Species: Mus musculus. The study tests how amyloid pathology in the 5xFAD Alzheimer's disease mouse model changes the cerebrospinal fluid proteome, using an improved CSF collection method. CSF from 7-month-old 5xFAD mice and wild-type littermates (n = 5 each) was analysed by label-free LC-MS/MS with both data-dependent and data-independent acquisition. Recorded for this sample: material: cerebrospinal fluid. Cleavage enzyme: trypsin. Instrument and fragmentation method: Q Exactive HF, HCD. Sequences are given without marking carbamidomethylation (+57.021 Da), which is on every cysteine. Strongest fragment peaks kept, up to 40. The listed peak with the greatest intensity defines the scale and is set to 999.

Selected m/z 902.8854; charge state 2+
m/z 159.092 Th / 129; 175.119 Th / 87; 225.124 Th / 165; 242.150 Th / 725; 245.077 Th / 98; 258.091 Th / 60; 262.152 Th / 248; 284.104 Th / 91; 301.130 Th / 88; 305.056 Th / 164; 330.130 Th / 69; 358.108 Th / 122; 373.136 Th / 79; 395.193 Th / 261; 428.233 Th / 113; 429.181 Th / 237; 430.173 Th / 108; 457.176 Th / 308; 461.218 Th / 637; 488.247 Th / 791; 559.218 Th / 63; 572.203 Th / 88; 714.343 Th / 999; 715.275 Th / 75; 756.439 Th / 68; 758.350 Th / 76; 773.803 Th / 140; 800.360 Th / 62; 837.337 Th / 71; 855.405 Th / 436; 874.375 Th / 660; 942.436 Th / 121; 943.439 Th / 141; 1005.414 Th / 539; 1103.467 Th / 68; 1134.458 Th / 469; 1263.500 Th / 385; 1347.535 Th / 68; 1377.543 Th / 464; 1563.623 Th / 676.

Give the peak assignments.
175.119: y(1)+ +R
262.152: y(2)+ +S
488.247: y(4)+ +PE
714.343: y(6)+ +PE
874.375: y(7)+ +C
1005.414: y(8)+ +M
1134.458: y(9)+ +E
1263.500: y(10)+ +E
1377.543: y(11)+ +N
1563.623: y(12)+ +W
242.150: b(2)+ +IQ
428.233: b(3)+ +W
800.360: b(6)+ +NEE
429.181: y(7)-NH3++
559.218: y(9)-NH3++
773.803: y(12)-NH3++
837.337: y(13)-H2O++
225.124: b(2)-NH3+
258.091: CP internal
301.130: WN internal
373.136: NEE internal
430.173: WNE internal
159.092: imm(W)

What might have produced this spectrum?
IQWNEEMCPEPESR, 99%